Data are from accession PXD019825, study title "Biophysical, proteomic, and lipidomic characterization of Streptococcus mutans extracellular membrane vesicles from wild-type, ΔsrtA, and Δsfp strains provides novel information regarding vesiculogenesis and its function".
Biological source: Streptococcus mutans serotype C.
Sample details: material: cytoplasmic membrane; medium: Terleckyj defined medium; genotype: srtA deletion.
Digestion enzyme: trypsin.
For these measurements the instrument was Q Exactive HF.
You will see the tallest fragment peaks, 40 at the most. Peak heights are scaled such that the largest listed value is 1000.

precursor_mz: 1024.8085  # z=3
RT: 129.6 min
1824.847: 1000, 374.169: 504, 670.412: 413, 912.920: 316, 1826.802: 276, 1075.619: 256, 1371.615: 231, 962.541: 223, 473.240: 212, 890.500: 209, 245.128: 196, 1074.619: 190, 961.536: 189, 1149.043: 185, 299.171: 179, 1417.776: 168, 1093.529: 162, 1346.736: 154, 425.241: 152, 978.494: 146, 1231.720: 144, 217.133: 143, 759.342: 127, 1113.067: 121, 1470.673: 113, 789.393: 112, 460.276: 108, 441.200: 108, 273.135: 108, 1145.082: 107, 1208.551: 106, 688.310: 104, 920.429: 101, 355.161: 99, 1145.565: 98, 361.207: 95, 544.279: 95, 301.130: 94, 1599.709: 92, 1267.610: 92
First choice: ALNWGYAPFEVPQEVYDDFKENVADR (confidence 0.90)
PTMs: none
Formula: C141H198N34O44
Error: -8.6 ppm
Bond coverage: 9 of 25
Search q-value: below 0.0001
Order not shown by the fragments: A1-N3, W4-A7, P8-V11, P12-Q13, F19-R26
Matched peaks: b3 299.171, internal-PQE 355.161, internal-PFE 374.169, internal-PFEV 473.240, b6-NH3 688.310, b7-NH3 759.342, y15++ 912.920, y8 978.494, y9 1093.529, y19++ 1149.043, y10 1208.551, y11 1371.615, y12 1470.673, y13 1599.709, y15 1824.847